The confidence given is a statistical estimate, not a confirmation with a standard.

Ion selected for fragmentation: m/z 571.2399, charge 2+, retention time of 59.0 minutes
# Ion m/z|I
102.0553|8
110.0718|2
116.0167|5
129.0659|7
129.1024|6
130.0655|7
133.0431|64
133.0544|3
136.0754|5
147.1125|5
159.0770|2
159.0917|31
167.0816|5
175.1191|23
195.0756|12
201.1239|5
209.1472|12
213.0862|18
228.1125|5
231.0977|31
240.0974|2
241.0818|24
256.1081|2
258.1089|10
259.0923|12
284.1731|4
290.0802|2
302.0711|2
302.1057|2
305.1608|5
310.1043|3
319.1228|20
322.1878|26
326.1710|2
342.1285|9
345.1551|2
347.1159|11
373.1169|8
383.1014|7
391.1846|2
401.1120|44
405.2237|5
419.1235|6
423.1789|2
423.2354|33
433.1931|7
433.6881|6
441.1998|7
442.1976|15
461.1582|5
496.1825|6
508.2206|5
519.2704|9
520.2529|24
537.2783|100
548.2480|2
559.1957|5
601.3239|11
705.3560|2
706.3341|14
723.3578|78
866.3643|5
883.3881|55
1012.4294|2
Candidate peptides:
1. EEC[+57.0215]WNTFR, 0.99
Formula: C49H68N14O16S
Theoretical neutral mass: 1140.4658 Da
Order taken from the database: none
Interpreted peaks: a1 (102.0553), imm C(cam) (133.0431), imm W (159.0917), y1 (175.1191), a2 (231.0977), b2-18 (241.0818), b2 (259.0923), internal EC[+57.0215] (290.0802), y2-17 (305.1608), internal C[+57.0215]W-28 (319.1228), y2 (322.1878), internal C[+57.0215]W (347.1159), b3-18 (401.1120), y3-18 (405.2237), b3 (419.1235), y3 (423.2354), y6-18^2 (433.1931), y6-17^2 (433.6881), y6^2 (442.1976), internal C[+57.0215]WN (461.1582), y4-18 (519.2704), y4-17 (520.2529), y4 (537.2783), y5-17 (706.3341), y5 (723.3578), y6-17 (866.3643), y6 (883.3881), y7 (1012.4294)

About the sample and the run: The material is from Arabidopsis thaliana. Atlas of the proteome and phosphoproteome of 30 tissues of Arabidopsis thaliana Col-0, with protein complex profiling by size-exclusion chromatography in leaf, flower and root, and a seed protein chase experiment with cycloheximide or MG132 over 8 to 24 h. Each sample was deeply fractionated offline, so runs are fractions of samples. enzyme=trypsin. Instrument and fragmentation method: Q Exactive HF, HCD.